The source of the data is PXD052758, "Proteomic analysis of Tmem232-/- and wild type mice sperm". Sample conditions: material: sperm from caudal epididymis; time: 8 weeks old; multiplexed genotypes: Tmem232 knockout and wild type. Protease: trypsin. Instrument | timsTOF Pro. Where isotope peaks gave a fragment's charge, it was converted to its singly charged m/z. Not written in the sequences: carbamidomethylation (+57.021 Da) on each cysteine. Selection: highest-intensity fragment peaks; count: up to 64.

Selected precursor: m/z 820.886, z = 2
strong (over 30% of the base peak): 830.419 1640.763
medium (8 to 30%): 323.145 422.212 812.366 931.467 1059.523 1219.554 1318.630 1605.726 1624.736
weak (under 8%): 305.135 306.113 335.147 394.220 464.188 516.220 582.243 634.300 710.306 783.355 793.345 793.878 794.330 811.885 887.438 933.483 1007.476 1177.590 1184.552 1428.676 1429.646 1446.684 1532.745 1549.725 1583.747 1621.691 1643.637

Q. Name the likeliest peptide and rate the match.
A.
1) GHQVCQTPVGIECR (99%)

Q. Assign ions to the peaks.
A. 305.135 = b3-H2O; 323.145 = b3; 335.147 = y2; 394.220 = a4; 422.212 = b4; 464.188 = y3; 516.220 = QVCQ internal; 582.243 = b5; 634.300 = y5; 710.306 = b6; 783.355 = y13-H2O(2+); 793.345 = b7-H2O; 794.330 = b7-NH3; 811.885 = precursor-H2O(2+); 812.366 = precursor-NH3(2+); 830.419 = y7; 931.467 = y8; 1007.476 = b9; 1059.523 = y9; 1177.590 = b11; 1219.554 = y10; 1318.630 = y11; 1428.676 = y12-H2O; 1429.646 = y12-NH3; 1446.684 = y12; 1583.747 = y13; 1640.763 = precursor

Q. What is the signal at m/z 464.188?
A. m/z 464.188 corresponds to y3, i.e. the last 3 residues (ECR), charge 1+.

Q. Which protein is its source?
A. Mucin-2 (Muc5b, E9Q5I3), residues 1374 to 1387.

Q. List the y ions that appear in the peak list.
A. y2, y3, y5, y7, y8, y9, y10, y11, y12 and y13.

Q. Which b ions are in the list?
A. b3, b4, b5, b6, b9 and b11.